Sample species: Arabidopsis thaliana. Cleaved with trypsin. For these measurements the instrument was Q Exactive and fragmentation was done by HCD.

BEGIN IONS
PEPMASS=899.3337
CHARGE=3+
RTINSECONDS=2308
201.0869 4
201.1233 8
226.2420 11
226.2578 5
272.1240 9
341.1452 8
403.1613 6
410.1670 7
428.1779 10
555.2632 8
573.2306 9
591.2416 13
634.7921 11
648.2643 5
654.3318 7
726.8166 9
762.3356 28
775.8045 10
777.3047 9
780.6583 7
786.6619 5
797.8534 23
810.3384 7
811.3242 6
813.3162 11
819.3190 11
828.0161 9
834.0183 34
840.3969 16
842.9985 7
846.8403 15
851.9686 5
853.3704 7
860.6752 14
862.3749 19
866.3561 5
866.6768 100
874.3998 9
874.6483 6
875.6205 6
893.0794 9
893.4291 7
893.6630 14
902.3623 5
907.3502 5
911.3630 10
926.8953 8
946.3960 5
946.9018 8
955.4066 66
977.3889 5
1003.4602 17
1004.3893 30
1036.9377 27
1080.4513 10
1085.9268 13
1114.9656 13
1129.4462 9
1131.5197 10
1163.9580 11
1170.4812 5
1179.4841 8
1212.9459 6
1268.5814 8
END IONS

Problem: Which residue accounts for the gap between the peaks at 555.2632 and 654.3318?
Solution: The two peaks differ by 99.0686; this matches valine (V), residue mass 99.0684.

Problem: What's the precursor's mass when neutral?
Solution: By the relation M = (m/z − 1.00728) × 3, M is 2694.979 Da.

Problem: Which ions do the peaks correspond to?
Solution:
201.0869  int AE
272.1240  b3
341.1452  b4-H3PO4
428.1779  b5-H3PO4
555.2632  y4
591.2416  b6-H3PO4
634.7921  y10++
648.2643  b7-H3PO4
654.3318  y5
726.8166  y12-H3PO4++
762.3356  y13-H3PO4++
775.8045  y12++
777.3047  b8-H3PO4
797.8534  y14-H3PO4++
811.3242  y13++
840.3969  y7
846.8403  y14++
862.3749  y15-H3PO4++
866.6768  prec-H3PO4+++
893.6630  prec-NH3+++
902.3623  y15-H2O++
911.3630  y15++
926.8953  y16-H3PO4++
955.4066  y17-H3PO4++
977.3889  b10-H3PO4
1003.4602  y8
1004.3893  y17++
1036.9377  y18-H3PO4++
1080.4513  y19-H3PO4++
1085.9268  y18++
1129.4462  y19++
1131.5197  y9
1163.9580  y20-H3PO4++
1212.9459  y20++
1268.5814  y10

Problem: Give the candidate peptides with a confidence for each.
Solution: AAES[Phospho]SYGEEAAS[Phospho]DHQYGEVNHER
P(correct): 0.95
Not ruled out: AAESS[Phospho]YGEEAAS[Phospho]DHQYGEVNHER (0.05)
The site of the modification is ambiguous.

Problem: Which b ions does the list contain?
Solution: b3.